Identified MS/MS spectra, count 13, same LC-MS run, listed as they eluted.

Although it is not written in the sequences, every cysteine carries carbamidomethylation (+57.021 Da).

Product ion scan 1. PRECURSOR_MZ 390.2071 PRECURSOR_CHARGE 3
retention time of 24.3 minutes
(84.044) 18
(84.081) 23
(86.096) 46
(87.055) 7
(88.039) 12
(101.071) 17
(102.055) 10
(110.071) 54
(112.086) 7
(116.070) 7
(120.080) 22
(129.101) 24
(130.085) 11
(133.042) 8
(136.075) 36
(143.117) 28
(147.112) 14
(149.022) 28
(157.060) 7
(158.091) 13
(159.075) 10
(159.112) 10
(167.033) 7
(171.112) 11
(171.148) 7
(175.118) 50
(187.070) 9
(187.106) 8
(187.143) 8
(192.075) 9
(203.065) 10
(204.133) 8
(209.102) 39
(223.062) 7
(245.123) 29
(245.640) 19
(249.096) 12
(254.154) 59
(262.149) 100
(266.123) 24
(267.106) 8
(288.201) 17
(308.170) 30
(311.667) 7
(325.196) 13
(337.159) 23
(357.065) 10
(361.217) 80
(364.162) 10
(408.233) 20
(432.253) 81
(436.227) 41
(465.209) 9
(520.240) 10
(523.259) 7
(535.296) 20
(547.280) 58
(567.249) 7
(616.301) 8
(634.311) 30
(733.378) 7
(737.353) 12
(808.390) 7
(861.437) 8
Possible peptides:
  VAHQVSDAVSR (prob. 99%)
Calculated mass: 1167.5996 Da | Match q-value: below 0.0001 | Taxon: Sparus aurata | Order taken from the database: V1-A2
Peak annotations: 175.118 = y1 | 262.149 = y2 | 361.217 = y3 | 432.253 = y4 | 547.280 = y5 | 634.311 = y6 | 733.378 = y7 | 861.437 = y8 | 171.112 = b2 | 308.170 = b3 | 436.227 = b4 | 535.296 = b5 | 311.667 = b6(2+) | 737.353 = b7 | 808.390 = b8 | 158.091 = y1-17 | 245.123 = y2-17 | 616.301 = y6-18 | 143.117 = a2 | 408.233 = a4 | 159.075 = internal DA-28 | 159.112 = internal VS-28 | 187.070 = internal DA | 187.106 = internal VS | 203.065 = internal SD | 209.102 = internal AH | 266.123 = internal HQ | 337.159 = internal AHQ | 84.044 = Q-17 immonium | 88.039 = D immonium | 101.071 = Q immonium | 110.071 = H immonium | 112.086 = R-17 immonium

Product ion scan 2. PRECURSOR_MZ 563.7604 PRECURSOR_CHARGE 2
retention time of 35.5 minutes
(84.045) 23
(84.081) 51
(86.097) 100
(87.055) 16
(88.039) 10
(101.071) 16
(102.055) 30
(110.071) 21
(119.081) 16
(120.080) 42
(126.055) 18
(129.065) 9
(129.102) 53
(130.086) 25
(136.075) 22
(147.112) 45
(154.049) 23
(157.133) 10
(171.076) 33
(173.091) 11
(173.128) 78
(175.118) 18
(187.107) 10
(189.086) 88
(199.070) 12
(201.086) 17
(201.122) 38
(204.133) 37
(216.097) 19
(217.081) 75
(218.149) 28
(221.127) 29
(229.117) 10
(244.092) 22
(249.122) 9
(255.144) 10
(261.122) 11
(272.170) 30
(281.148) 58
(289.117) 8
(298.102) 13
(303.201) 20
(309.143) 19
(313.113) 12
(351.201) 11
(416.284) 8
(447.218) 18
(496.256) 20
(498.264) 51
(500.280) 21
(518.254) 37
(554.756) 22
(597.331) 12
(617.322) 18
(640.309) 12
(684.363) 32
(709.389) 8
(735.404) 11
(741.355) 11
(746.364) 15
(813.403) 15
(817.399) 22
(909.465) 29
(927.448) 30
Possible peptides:
  QGEATMSAGFK (prob. 90%)
Calculated mass: 1125.5125 Da | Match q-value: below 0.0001 | Taxon: Sparus aurata | Order taken from the database: Q1-A4, M6-A8, G9-F10
Peak annotations: 147.112 = y1 | 351.201 = y3 | 640.309 = y6 | 741.355 = y7 | 129.102 = y1-18 | 130.086 = y1-17 | 298.102 = b3-17 | 101.071 = a1 | 554.756 = p-18(2+) | 84.045 = E-18 immonium | 84.081 = K-17 immonium | 102.055 = E immonium | 120.080 = F immonium
Likely interfering peptide: SESSSMTLVGK/2 at m/z 563.28, with 204.133 = y2 | 217.081 = b2 | 303.201 = y3 | 416.284 = y4 | 735.404 = y7 | 909.465 = y9

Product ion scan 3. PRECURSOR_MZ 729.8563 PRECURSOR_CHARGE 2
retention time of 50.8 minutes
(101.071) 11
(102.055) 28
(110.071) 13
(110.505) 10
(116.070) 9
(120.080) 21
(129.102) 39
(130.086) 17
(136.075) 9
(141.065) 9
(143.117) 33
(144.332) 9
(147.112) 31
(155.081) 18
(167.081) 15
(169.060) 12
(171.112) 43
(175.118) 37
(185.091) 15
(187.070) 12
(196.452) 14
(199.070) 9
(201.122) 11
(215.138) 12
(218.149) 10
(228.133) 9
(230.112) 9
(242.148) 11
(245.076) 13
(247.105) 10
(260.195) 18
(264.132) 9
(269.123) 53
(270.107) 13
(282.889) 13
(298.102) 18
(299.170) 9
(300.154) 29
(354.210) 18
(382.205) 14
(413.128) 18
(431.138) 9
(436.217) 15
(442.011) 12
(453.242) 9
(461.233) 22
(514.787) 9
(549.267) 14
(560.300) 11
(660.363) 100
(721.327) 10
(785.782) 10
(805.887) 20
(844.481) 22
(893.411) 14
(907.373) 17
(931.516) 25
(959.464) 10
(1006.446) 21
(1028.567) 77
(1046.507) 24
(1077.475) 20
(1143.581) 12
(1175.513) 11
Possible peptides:
  EGEDPSIAPSTISR (prob. 99%)
Calculated mass: 1457.6998 Da | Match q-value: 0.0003 | Taxon: Sparus aurata | Order taken from the database: E1-G2, E3-D4, I7-A8, P9-S13
Peak annotations: 175.118 = y1 | 660.363 = y6 | 844.481 = y8 | 931.516 = y9 | 1028.567 = y10 | 514.787 = y10(2+) | 187.070 = b2 | 431.138 = b4 | 169.060 = b2-18 | 298.102 = b3-18 | 413.128 = b4-18 | 102.055 = a1

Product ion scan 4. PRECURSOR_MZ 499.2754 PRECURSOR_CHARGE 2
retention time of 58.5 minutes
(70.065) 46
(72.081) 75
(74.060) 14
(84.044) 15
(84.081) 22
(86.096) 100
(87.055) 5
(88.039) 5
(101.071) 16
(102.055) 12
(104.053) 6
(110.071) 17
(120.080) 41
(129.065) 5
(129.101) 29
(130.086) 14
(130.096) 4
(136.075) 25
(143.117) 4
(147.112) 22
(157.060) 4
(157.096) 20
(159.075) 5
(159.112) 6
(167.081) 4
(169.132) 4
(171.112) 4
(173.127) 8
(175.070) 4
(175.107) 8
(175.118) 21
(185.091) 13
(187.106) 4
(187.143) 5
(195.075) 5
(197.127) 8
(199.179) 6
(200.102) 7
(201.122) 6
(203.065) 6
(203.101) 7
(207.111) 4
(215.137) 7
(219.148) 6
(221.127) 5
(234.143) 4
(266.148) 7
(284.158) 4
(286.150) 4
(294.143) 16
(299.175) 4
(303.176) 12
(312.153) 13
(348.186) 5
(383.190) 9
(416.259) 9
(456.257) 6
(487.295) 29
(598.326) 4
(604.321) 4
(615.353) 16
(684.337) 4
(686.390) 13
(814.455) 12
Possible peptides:
  (pyro)-QTVAQAIQR (prob. 99%)
Calculated mass: 996.5352 Da | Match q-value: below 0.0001 | Taxon: Sparus aurata | Order taken from the database: Q1-V3
Peak annotations: 175.118 = y1 | 303.176 = y2 | 416.259 = y3 | 487.295 = y4 | 615.353 = y5 | 686.390 = y6 | 312.153 = b3 | 383.190 = b4 | 286.150 = y2-17 | 598.326 = y5-17 | 195.075 = b2-18 | 294.143 = b3-18 | 84.044 = a1 | 185.091 = a2 | 284.158 = a3 | 143.117 = internal VA-28 | 171.112 = internal VA | 173.127 = internal TV-28 | 200.102 = internal AQ | 201.122 = internal TV | 72.081 = V immonium | 74.060 = T immonium | 86.096 = L/I immonium | 101.071 = Q immonium

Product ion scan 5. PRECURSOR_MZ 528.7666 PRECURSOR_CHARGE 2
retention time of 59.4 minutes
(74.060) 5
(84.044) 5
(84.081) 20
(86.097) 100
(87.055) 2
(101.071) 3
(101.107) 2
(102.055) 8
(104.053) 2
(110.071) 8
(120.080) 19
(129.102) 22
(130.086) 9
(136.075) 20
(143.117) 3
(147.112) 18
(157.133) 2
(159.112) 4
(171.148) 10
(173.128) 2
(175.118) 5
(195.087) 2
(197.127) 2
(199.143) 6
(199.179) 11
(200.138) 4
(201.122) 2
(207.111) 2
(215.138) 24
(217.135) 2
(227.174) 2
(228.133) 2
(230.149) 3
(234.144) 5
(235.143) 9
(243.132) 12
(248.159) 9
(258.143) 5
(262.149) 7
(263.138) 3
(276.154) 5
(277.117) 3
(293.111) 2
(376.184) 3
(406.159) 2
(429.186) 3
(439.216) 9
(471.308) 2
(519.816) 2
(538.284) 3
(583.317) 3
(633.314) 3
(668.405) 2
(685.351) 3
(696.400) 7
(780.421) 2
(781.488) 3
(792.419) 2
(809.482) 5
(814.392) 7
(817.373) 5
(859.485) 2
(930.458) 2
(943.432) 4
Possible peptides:
  LEEFVYEK (prob. 99%)
Calculated mass: 1055.5175 Da | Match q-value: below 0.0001 | Taxon: Sparus aurata | Order taken from the database: none
Peak annotations: 147.112 = y1 | 276.154 = y2 | 439.216 = y3 | 538.284 = y4 | 685.351 = y5 | 814.392 = y6 | 943.432 = y7 | 243.132 = b2 | 129.102 = y1-18 | 130.086 = y1-17 | 258.143 = y2-18 | 215.138 = a2 | 235.143 = internal VY-28 | 263.138 = internal VY | 277.117 = internal EF | 293.111 = internal YE | 376.184 = internal EFV | 406.159 = internal EEF | 84.044 = E-18 immonium | 84.081 = K-17 immonium | 86.097 = L/I immonium | 101.107 = K immonium | 102.055 = E immonium | 120.080 = F immonium | 136.075 = Y immonium

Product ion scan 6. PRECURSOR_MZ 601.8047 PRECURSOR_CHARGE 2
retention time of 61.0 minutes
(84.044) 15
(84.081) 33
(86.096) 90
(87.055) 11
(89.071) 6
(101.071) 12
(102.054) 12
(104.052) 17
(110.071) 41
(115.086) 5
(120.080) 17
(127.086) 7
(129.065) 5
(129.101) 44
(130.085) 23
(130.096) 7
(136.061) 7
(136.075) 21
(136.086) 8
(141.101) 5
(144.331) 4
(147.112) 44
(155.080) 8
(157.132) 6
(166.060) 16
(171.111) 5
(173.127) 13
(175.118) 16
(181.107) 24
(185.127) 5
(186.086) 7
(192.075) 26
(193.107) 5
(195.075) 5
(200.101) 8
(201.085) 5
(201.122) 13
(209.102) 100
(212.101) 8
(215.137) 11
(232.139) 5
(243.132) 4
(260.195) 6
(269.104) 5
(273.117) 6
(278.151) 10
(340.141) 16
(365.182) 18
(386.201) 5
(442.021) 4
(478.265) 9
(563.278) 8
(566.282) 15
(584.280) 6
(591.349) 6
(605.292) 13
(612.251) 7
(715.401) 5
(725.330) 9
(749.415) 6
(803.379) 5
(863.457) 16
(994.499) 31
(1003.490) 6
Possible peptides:
  AHMNSALLSMK (prob. 99%)
Calculated mass: 1201.5947 Da | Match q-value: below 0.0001 | Taxon: Sparus aurata | Order taken from the database: S5-A6
Peak annotations: 147.112 = y1 | 278.151 = y2 | 365.182 = y3 | 478.265 = y4 | 591.349 = y5 | 749.415 = y7 | 863.457 = y8 | 994.499 = y9 | 566.282 = y10(2+) | 209.102 = b2 | 340.141 = b3 | 612.251 = b6 | 725.330 = b7 | 129.101 = y1-18 | 130.085 = y1-17 | 181.107 = a2 | 157.132 = internal AL-28 | 173.127 = internal LS-28 | 185.127 = internal AL | 201.122 = internal LS | 269.104 = internal HM | 273.117 = internal NSA | 386.201 = internal NSAL | 84.081 = K-17 immonium | 86.096 = L/I immonium | 87.055 = N immonium | 104.052 = M immonium | 110.071 = H immonium

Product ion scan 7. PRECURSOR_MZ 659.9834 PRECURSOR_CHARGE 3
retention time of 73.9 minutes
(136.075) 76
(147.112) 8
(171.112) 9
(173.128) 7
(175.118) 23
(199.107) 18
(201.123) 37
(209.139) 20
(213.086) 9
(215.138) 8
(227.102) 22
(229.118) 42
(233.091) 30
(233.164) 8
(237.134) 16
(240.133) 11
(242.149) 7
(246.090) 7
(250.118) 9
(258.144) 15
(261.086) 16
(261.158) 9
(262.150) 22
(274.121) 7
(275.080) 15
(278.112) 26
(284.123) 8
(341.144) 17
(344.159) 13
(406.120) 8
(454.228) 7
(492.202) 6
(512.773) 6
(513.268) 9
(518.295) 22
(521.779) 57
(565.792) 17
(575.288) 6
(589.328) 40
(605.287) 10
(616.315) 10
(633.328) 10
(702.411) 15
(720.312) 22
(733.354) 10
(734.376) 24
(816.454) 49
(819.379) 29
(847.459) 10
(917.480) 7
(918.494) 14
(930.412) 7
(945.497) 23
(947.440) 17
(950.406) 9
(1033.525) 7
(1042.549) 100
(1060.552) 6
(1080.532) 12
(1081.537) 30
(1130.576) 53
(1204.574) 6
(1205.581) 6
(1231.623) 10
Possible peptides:
  VEICNMTPDALTDNTKR (prob. 99%)
Calculated mass: 1976.9296 Da | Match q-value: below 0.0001 | Taxon: Sparus aurata | Order taken from the database: V1-E2, I3-M6, D13-K16
Peak annotations: 175.118 = y1 | 633.328 = y5 | 734.376 = y6 | 847.459 = y7 | 918.494 = y8 | 1033.525 = y9 | 1130.576 = y10 | 565.792 = y10(2+) | 1231.623 = y11 | 616.315 = y11(2+) | 229.118 = b2 | 201.123 = a2 | 284.123 = internal PDA | 406.120 = internal CNM

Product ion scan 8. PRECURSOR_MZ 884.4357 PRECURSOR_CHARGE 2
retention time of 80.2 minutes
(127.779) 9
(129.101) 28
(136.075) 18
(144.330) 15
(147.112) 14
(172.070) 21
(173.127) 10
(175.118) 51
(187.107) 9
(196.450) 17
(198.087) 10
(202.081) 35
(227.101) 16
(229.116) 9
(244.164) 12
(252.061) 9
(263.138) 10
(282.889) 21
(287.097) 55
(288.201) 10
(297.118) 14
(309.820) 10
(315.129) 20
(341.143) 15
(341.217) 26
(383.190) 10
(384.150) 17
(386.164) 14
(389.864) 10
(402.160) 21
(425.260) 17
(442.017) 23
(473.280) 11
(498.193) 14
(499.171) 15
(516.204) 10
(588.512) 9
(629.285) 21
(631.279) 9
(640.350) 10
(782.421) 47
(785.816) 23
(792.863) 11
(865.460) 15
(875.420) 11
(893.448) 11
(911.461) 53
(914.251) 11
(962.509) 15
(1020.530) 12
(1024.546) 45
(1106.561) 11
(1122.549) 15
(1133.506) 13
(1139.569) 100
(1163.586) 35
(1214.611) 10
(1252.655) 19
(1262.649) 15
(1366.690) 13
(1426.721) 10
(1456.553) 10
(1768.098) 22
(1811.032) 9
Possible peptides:
  (ac)-ASNSNIDIEGATQHLR (prob. 99%)
Calculated mass: 1766.8547 Da | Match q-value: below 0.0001 | Taxon: Sparus aurata | Order taken from the database: A1-N3, G10-Q13
Peak annotations: 175.118 = y1 | 288.201 = y2 | 425.260 = y3 | 782.421 = y7 | 911.461 = y8 | 1024.546 = y9 | 1139.569 = y10 | 1252.655 = y11 | 1366.690 = y12 | 315.129 = b3 | 402.160 = b4 | 516.204 = b5 | 629.285 = b6 | 893.448 = y8-18 | 1122.549 = y10-17 | 297.118 = b3-18 | 384.150 = b4-18 | 498.193 = b5-18 | 499.171 = b5-17 | 875.420 = p-18(2+) | 202.081 = internal SN | 229.116 = internal ID

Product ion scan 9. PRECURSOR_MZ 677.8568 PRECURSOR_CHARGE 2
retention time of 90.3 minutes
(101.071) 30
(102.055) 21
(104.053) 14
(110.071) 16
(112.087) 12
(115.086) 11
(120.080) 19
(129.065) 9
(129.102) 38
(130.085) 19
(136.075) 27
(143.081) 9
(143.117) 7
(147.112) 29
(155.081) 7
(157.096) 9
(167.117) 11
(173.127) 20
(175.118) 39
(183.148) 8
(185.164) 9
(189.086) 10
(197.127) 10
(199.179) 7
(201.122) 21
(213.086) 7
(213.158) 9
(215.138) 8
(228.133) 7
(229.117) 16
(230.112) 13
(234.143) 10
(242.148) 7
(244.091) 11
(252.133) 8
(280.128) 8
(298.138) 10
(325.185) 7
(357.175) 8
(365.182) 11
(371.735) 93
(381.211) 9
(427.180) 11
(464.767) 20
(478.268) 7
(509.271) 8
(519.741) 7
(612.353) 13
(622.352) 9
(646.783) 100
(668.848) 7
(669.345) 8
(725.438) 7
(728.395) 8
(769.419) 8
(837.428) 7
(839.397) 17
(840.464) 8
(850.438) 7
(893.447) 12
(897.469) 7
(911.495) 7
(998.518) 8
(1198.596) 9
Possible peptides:
  IDQTQFIQFSK (prob. 99%)
Calculated mass: 1353.6929 Da | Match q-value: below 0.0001 | Taxon: Sparus aurata | Order taken from the database: I1-D2
Peak annotations: 147.112 = y1 | 234.143 = y2 | 381.211 = y3 | 509.271 = y4 | 622.352 = y5 | 769.419 = y6 | 897.469 = y7 | 998.518 = y8 | 229.117 = b2 | 357.175 = b3 | 129.102 = y1-18 | 130.085 = y1-17 | 201.122 = a2 | 668.848 = p-18(2+) | 101.071 = Q immonium | 120.080 = F immonium | 669.345 = p-18(2+) M+1

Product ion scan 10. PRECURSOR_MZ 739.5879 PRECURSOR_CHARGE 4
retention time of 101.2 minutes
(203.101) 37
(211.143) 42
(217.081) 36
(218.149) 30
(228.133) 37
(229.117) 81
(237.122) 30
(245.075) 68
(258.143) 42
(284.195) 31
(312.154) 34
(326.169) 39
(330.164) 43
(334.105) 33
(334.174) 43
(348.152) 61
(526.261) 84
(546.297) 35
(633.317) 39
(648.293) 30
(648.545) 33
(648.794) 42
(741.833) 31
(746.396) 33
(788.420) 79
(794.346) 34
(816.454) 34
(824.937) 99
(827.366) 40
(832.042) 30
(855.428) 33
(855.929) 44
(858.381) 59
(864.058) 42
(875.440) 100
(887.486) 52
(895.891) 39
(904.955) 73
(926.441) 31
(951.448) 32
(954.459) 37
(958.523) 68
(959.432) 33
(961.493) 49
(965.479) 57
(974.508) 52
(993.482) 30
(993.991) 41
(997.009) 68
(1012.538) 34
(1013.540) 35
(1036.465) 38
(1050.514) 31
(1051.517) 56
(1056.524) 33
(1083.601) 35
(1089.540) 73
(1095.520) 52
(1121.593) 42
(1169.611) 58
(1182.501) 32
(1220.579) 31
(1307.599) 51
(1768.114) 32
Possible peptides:
  TTYPIDETMIHNGPPHDSNFGYSYAK (prob. 90%)
Calculated mass: 2954.3181 Da | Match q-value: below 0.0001 | Taxon: Sparus aurata | Order taken from the database: P4-I10, N12-G13, P14-D17, S18-Y24, A25-K26
Peak annotations: 218.149 = y2 | 1036.465 = y9 | 741.833 = y13(2+) | 827.366 = y15(2+) | 895.891 = y16(2+) | 864.058 = y23(3+) | 648.293 = y23(4+) | 203.101 = b2 | 348.152 = b3-18 | 648.545 = y23(4+) M+1 | 648.794 = y23(4+) M+2

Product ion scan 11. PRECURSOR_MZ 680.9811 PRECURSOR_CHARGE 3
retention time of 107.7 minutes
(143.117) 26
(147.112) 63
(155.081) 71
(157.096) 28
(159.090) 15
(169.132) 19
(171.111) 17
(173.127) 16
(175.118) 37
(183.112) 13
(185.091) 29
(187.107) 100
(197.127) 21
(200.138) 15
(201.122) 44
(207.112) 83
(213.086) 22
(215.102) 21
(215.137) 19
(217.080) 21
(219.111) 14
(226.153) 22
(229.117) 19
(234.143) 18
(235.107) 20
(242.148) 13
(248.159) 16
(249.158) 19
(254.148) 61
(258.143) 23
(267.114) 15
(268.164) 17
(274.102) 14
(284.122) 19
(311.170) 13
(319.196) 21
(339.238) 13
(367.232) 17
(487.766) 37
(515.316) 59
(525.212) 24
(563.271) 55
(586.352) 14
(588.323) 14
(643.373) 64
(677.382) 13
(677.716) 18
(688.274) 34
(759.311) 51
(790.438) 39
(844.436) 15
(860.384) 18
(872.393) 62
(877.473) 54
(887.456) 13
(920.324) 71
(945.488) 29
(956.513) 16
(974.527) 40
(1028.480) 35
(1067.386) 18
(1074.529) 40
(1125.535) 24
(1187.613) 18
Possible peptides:
  APDMSSSEDFPSFGAPVATK (prob. 99%)
Calculated mass: 2039.9146 Da | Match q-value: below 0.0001 | Taxon: Sparus aurata | Order taken from the database: A1-D3, M4-D9, P16-V17
Peak annotations: 147.112 = y1 | 248.159 = y2 | 319.196 = y3 | 515.316 = y5 | 586.352 = y6 | 643.373 = y7 | 790.438 = y8 | 877.473 = y9 | 974.527 = y10 | 487.766 = y10(2+) | 284.122 = b3 | 920.324 = b9 | 1067.386 = b10 | 201.122 = y4-17(2+) | 249.158 = y5-18(2+) | 956.513 = y10-18 | 268.164 = internal APV

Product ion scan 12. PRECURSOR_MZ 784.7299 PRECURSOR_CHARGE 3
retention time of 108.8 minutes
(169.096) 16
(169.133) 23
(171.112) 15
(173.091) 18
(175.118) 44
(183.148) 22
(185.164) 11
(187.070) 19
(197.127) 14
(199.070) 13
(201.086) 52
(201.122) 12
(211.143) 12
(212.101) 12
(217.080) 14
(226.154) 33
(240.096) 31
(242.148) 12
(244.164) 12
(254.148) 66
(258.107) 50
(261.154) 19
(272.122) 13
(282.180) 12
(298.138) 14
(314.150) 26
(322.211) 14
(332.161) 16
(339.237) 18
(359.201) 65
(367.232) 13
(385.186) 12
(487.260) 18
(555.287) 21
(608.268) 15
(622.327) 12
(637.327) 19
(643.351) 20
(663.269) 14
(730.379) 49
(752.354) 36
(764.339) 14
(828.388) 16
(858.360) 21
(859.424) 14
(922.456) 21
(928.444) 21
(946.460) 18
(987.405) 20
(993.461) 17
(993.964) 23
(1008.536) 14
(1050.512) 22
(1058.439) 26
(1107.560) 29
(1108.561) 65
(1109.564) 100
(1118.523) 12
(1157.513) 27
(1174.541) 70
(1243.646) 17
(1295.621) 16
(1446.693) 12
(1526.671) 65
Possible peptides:
  GPVLMSLKPGSQVAESYSEMNK (prob. 90%)
Calculated mass: 2351.1501 Da | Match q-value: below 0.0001 | Taxon: Sparus aurata | Order taken from the database: G1-V3, M5-K8, P9-Q12, S16-Y17, S18-M20, N21-K22
Peak annotations: 261.154 = y2 | 608.268 = y5 | 858.360 = y7 | 987.405 = y8 | 1058.439 = y9 | 1157.513 = y10 | 1526.671 = y14 | 993.461 = y18(2+) | 254.148 = b3 | 367.232 = b4 | 226.154 = a3 | 339.237 = a4 | 314.150 = internal LMS-18 | 332.161 = internal LMS | 993.964 = y18(2+) M+1
Likely interfering peptide: EQFGSNPFSALGGNSESGVQPSR/3 at m/z 784.70, with 175.118 = y1 | 258.107 = b2 | 359.201 = y3 | 487.260 = y4 | 643.351 = y6 | 663.269 = b6 | 730.379 = y7 | 859.424 = y8 | 1174.541 = y12

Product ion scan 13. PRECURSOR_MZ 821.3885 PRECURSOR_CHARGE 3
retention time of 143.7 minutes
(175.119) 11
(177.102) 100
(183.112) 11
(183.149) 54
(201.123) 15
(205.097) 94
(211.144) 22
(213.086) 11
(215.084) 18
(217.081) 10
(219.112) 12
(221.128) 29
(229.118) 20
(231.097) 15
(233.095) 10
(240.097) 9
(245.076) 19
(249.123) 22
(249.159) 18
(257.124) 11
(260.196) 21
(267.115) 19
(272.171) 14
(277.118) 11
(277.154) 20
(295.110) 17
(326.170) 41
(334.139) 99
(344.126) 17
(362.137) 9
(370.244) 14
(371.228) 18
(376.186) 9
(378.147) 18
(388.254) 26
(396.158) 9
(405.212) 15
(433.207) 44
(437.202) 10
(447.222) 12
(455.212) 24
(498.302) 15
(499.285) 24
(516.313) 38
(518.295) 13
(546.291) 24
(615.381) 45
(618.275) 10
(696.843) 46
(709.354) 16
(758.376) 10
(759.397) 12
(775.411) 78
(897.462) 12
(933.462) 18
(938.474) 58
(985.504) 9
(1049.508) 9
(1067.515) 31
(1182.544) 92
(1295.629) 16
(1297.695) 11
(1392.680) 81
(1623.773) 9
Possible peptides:
  GFEVLYMTEPIDEYCVQQLK (prob. 99%)
Calculated mass: 2461.1545 Da | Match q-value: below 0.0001 | Order taken from the database: G1-F2, M7-E9, L19-K20
Peak annotations: 260.196 = y2 | 388.254 = y3 | 516.313 = y4 | 615.381 = y5 | 775.411 = y6 | 938.474 = y7 | 1067.515 = y8 | 1182.544 = y9 | 1295.629 = y10 | 1392.680 = y11 | 696.843 = y11(2+) | 205.097 = b2 | 334.139 = b3 | 433.207 = b4 | 546.291 = b5 | 709.354 = b6 | 370.244 = y3-18 | 371.228 = y3-17 | 498.302 = y4-18 | 499.285 = y4-17 | 1049.508 = y8-18 | 177.102 = a2 | 405.212 = a4 | 518.295 = a5 | 183.149 = internal PI-28 | 201.123 = internal EV-28 | 211.144 = internal PI | 213.086 = internal TE-18 | 215.084 = internal MT-18 | 217.081 = internal DE-28 | 229.118 = internal EV | 231.097 = internal TE | 233.095 = internal MT | 245.076 = internal DE | 249.123 = internal FE-28 | 249.159 = internal LY-28 | 257.124 = internal QQ | 267.115 = internal YM-28 | 277.118 = internal FE | 277.154 = internal LY | 295.110 = internal YM | 326.170 = internal PID | 344.126 = internal MTE-18 | 362.137 = internal MTE | 376.186 = internal FEV | 378.147 = internal YMT-18 | 396.158 = internal YMT | 455.212 = internal EPID | 618.275 = internal PIDEY

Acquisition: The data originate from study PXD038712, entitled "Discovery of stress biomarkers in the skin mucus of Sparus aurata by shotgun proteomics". The sample material stems from Sparus aurata. Sample details: material: skin mucus; treatment: hypoxia. Cleavage enzyme: trypsin. Acquisition instrument: Q Exactive.